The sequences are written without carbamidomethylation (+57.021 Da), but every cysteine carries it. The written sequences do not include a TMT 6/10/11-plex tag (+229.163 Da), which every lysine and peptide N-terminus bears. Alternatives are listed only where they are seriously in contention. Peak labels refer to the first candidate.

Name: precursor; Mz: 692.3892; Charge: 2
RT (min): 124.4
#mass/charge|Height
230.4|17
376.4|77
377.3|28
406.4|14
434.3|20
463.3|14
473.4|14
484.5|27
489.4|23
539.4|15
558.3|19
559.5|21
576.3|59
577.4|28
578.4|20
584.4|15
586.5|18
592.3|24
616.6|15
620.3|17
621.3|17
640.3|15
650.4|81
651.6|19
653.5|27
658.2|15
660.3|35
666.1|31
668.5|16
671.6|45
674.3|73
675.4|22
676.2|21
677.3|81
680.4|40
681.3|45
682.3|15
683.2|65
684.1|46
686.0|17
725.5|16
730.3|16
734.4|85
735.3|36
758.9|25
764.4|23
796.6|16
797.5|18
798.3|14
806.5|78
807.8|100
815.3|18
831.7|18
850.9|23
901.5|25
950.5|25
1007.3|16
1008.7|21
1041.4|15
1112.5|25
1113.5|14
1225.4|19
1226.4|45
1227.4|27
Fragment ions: y6 (650.4) | y7 (764.4) | y8 (950.5) | b2 (434.3) | b3 (620.3) | b4 (734.4) | b7 (1041.4) | b8 (1112.5) | a2 (406.4) | a3 (592.3) | precursor-H2O++ (683.2) | y6 M+1 (651.6) | b4 M+1 (735.3) | b8 M+1 (1113.5)
Possible identities:
1. GFWNPPLAPR (confidence 0.98)
Mods: only the fixed ones
Cleavages seen: 5 of 9
Stretches of unproven order: G1-F2, P5-L7, P9-R10

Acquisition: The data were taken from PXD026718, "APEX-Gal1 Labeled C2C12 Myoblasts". Biological source: Mus musculus. Digestion enzyme: trypsin. Recorded with CID fragmentation (instrument: Orbitrap Fusion). Fragments were measured at unit resolution, so match them within 0.5 m/z.